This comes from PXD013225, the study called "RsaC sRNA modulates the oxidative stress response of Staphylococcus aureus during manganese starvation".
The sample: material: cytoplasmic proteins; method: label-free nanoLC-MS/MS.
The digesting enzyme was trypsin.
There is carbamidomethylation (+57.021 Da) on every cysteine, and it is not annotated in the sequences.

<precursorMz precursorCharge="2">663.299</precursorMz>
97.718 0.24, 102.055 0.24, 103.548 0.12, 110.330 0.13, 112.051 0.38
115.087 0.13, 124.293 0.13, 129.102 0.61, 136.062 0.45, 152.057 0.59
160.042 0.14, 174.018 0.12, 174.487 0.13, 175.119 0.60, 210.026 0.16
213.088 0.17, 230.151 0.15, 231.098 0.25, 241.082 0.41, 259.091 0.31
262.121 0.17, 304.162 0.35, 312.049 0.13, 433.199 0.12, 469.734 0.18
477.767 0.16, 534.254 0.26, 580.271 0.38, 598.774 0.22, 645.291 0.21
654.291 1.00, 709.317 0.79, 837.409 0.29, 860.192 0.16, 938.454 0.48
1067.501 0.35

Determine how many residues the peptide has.
Residue count: 10.

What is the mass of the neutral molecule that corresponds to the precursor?
1324.583 Da, calculated as (m/z − 1.00728) × 2.

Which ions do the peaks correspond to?
y1 +R (175.119), y2 +E (304.162), y3 +E (433.199), y4 +F (580.271), y5 +E (709.317), y6 +K (837.409), y7 +T (938.454), y7²⁺ (469.734), y8 +E (1067.501), y8²⁺ (534.254), y9²⁺ +E (598.774), b2 +EE (259.091), b2-H2O (241.082), a1 (102.055), a2 (231.098), p-H2O²⁺ (654.291), int TK (230.151)

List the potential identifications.
EEETKEFEER
Conf.: 99%

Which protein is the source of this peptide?
Small ribosomal subunit protein uS5 (rpsE, P66578), residues 5 to 14.

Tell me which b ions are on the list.
b2.

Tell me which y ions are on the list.
y1, y2, y3, y4, y5, y6, y7, y8 and y9.